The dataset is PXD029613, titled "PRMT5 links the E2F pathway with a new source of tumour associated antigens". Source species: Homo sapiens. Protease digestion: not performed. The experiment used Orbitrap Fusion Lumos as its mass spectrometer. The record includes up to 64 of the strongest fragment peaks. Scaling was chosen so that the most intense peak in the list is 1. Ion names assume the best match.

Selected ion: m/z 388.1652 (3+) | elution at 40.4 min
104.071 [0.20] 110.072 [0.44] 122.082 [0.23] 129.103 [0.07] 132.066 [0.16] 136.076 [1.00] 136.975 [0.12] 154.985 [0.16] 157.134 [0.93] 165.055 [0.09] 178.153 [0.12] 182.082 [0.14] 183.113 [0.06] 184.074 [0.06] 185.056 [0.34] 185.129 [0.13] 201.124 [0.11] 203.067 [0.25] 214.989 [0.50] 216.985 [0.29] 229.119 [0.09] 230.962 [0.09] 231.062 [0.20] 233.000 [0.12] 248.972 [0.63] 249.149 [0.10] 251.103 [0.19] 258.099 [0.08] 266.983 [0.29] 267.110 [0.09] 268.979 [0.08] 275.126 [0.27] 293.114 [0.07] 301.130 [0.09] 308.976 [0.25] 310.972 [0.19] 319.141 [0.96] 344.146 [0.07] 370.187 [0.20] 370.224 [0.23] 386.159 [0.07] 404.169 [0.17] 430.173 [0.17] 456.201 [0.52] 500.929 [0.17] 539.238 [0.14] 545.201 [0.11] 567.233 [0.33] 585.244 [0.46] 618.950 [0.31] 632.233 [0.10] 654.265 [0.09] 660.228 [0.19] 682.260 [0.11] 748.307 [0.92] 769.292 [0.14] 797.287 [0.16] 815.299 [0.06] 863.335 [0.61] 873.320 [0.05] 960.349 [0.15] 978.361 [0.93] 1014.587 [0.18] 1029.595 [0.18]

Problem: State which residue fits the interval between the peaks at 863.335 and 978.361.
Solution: Delta = 115.026; match: aspartate (D) (residue mass 115.027).

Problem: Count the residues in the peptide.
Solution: It has 9 residues.

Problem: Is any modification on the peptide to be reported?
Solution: No, nothing to report.

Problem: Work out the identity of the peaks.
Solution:
182.082 y1
319.141 y2
456.201 y3
585.244 y4
748.307 y5
863.335 y6
978.361 y7
185.129 b2
301.130 y2-18
567.233 y4-18
960.349 y7-18
157.134 a2
201.124 int. LD-28
203.067 int. DD-28
229.119 int. LD
231.062 int. DD
267.110 int. EH
275.126 int. HH
293.114 int. YE
344.146 int. LDD
386.159 int. EHH-18
404.169 int. EHH
430.173 int. YEH
545.201 int. DYEH
110.072 imm(H)
136.076 imm(Y)

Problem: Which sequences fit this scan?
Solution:
* ALDDYEHHY: near certain

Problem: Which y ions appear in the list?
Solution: y1, y2, y3, y4, y5, y6 and y7.

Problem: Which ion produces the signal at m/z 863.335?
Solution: m/z 863.335 represents y6, namely the last 6 residues (DYEHHY), charge 1+.

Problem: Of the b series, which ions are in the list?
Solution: b2.